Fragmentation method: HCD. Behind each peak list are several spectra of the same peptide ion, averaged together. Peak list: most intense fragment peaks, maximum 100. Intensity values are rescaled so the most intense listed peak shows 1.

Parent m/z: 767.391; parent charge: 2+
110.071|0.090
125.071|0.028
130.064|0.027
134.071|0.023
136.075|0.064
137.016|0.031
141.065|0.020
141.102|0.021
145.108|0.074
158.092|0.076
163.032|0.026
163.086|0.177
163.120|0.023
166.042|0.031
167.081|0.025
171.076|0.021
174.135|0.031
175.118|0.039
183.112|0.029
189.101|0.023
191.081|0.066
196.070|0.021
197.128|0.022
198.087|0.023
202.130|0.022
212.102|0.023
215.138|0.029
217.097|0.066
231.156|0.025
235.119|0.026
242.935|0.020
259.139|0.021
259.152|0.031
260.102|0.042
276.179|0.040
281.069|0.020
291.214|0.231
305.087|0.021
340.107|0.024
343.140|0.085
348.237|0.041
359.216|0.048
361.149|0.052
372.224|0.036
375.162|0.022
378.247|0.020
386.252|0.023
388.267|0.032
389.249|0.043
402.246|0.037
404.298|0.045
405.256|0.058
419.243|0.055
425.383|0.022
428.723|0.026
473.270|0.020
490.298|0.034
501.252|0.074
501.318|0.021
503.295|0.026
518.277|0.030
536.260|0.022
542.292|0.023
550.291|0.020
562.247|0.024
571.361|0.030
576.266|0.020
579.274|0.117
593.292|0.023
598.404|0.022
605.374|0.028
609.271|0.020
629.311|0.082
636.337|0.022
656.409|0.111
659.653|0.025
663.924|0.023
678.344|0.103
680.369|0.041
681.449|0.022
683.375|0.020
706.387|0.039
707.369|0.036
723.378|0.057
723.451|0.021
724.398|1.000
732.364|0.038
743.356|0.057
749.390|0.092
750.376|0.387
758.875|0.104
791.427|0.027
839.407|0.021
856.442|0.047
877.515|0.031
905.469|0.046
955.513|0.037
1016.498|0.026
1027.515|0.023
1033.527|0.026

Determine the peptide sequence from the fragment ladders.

At charge 2+, a precursor m/z of 767.391 gives a neutral mass of 1532.767 Da.

Reading the y ions from the C-terminus, with water plus a proton (19.018) as the start:
y1 175.118: +156.100 = R
y3 419.243: +244.125 = maybe F + P, or L/I + M; order not shown
y ion 579.274: +160.031 = maybe C + G; order not shown
y ion 678.344: +99.070 = V
y ion 791.427: +113.083 = L/I
y ion 905.469: +114.042 = N
y ion 1033.527: +128.058 = Q
Intact peptide (MH+) less the final y ion: 500.25 = residues left unassigned

The b ladder begins at 1.007 (a proton) and is read from the N-terminus:
b1 202.130: +201.123 = G with the terminal +144.10
b2 259.152: +57.022 = G
b4 501.252: +242.100 = maybe N + Q; order not shown
b5 629.311: +128.059 = Q
b6 743.356: +114.045 = N
b7 856.442: +113.086 = L/I
b8 955.513: +99.071 = V

That gives (+144.10)-GG<gap 242.100>QNLV<gap 160.031><gap 244.125>R; these steps do not settle the rest. Leu and Ile weigh the same, so both are written L.

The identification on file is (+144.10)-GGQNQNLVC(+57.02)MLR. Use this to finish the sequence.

242.100 Da is QN, whose residues add up to 242.102.
160.031 Da is C(+57.02), whose residues add up to 160.031.
244.125 Da is ML, whose residues add up to 244.125.
The whole peptide comes to 1532.767 Da, against 1532.767 measured.

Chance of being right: 0.99
Peaks accounted for: intact tag 145.108 | y1-NH3 158.092 | a1 174.135 | y1 175.118 | b1 202.130 | a2 231.156 | b2 259.152 | a3 359.216 | y3 419.243 | b4 501.252 | y4-NH3 562.247 | y4 579.274 | b5 629.311 | y5 678.344 | b6 743.356 | parent-NH3^2 758.875 | y6 791.427 | b7-NH3 839.407 | b7 856.442 | y7 905.469 | b8 955.513 | y8-NH3 1016.498 | y8 1033.527